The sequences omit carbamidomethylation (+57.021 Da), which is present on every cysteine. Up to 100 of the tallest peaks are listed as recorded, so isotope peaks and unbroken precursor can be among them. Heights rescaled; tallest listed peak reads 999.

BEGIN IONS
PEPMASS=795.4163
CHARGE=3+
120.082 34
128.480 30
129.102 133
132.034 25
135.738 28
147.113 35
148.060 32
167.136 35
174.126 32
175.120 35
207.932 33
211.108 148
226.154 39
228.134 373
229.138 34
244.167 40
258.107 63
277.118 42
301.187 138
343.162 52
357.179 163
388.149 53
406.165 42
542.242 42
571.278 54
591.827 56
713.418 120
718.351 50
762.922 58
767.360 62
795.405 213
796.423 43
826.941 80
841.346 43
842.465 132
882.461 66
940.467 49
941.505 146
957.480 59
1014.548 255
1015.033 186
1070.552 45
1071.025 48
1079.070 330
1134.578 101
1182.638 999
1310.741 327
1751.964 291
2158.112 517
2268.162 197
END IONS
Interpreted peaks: 120.08 immonium F, 129.10 y1-H2O, 147.11 y1, 211.11 b2-NH3, 226.15 y2-H2O, 228.13 b2, 229.14 b2 isotope, 244.17 y2, 277.12 int EF, 301.19 y3, 343.16 int VEN, 357.18 b3, 388.15 int EFE-H2O, 406.17 int EFE, 591.83 y11(2+), 713.42 y7, 826.94 y15(2+), 842.47 y8, 940.47 y9-NH3, 957.48 y9, 1014.55 y18(2+), 1070.55 y19-NH3(2+), 1071.03 b19(2+), 1079.07 y19(2+), 1134.58 y20-NH3(2+), 1182.64 y11, 1310.74 y12, 1751.96 y16, 2268.16 y20-NH3
Candidates: {"VQEFEVENVKPKDEPTTLGPK": "almost certain, 99%"}
Modifications: none
Chemical formula: C106H170N26O36
Monoisotopic mass: 2383.2271 Da
Mass error: -0.0 ppm
Bonds covered: 12 of 20
Protein match: MKI67 FHA domain-interacting nucleolar phosphoprotein (LOC113500530, A0A7E5WAD3)
Position in protein: 247-267
Protein's organism: Trichoplusia ni
Neutral mass: 2383.227 Da
Residues whose order the peaks leave open: V1-Q2, F4-E5, E7-V9, P11-K12, P15-L18

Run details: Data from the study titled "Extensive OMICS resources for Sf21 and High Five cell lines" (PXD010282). Organisms in this study: Spodoptera frugiperda and Trichoplusia ni. Proteins were cut into peptides with trypsin. Multiply charged fragments may be listed at their singly charged m/z, since the data were charge-deconvoluted.